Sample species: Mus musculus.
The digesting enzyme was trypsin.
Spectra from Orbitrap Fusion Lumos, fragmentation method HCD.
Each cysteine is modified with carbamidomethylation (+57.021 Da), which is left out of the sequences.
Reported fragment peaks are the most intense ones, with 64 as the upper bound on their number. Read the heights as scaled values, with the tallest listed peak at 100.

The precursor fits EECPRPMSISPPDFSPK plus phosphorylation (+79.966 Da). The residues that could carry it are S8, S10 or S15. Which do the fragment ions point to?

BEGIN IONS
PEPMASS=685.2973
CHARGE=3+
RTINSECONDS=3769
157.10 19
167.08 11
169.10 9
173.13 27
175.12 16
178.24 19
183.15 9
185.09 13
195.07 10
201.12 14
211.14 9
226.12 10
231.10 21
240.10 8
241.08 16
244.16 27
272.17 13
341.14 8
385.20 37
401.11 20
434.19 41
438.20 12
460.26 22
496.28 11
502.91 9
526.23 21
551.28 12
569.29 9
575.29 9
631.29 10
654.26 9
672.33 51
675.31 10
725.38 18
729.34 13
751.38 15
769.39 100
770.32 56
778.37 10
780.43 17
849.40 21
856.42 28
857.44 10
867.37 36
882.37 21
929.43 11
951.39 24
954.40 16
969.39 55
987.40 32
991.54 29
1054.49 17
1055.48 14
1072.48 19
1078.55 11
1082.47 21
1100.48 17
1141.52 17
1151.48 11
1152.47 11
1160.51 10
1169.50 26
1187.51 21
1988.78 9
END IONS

Ion(s) y7²⁺ at 434.19, y6 at 770.32 and y7 at 867.37: match for S15, no match for S10. On the basis of y7²⁺ at 434.19, y6 at 770.32 and y7 at 867.37, the site that fits is S15, not S8. The modification is placed on S15, which gives EECPRPMSISPPDFS[Phospho]PK.

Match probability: 0.99
Assigned peaks: y3-H3PO4²⁺ at 157.10, int. SP-H2O at 167.08, int. SI-CO at 173.13, int. SP at 185.09, int. SI at 201.12, a2 at 231.10, b2-H2O at 241.08, y2 at 244.16, y7-H3PO4²⁺ at 385.20, b3-H2O at 401.11, y7²⁺ at 434.19, y4-H3PO4 at 460.26, int. PRPMS at 569.29, y5-H3PO4 at 575.29, b5-H2O at 654.26, y6-H3PO4 at 672.33, y7-H3PO4 at 769.39, y6 at 770.32, y15-H3PO4²⁺ at 849.40, y8-H3PO4 at 856.42, y7 at 867.37, b7-H2O at 882.37, y8 at 954.40, b8-H2O at 969.39, b8 at 987.40, b9-H2O at 1082.47, b9 at 1100.48, b10-H2O at 1169.50, b10 at 1187.51